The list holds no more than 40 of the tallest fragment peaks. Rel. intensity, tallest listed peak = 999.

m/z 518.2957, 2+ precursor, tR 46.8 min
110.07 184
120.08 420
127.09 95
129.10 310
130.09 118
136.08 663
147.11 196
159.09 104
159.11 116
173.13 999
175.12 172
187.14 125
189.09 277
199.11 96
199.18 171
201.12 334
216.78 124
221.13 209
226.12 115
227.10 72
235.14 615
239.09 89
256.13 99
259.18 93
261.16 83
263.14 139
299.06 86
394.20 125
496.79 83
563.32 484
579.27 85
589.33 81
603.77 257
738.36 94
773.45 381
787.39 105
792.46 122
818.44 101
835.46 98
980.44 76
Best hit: YVALNTLNK
How sure: 0.99
Alternative assignments: none found
Calculated mass: 1034.5760 Da
Error: +0.8 ppm
Bond coverage: 4 of 8
Protein: AP-1 complex subunit gamma (A0A0F7SW99)
Location: 325-333
Neutral mass: 1034.577 Da
Explained peaks: 147.11 -> y1 +K, 261.16 -> y2 +N, 589.33 -> y5 +NTL, 773.45 -> y7 +AL, 263.14 -> b2 +YV, 129.10 -> y1-H2O, 130.09 -> y1-NH3, 235.14 -> a2, 136.08 -> imm(Y)

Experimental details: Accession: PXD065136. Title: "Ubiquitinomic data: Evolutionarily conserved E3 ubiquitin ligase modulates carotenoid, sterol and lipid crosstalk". Derived from Phaffia rhodozyma. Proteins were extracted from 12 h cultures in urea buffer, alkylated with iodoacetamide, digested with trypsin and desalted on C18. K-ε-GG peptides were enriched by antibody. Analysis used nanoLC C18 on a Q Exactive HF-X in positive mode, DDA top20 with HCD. Digestion of the proteins employed trypsin. The mass spectrometer used was Q Exactive HF-X, with HCD as the fragmentation method.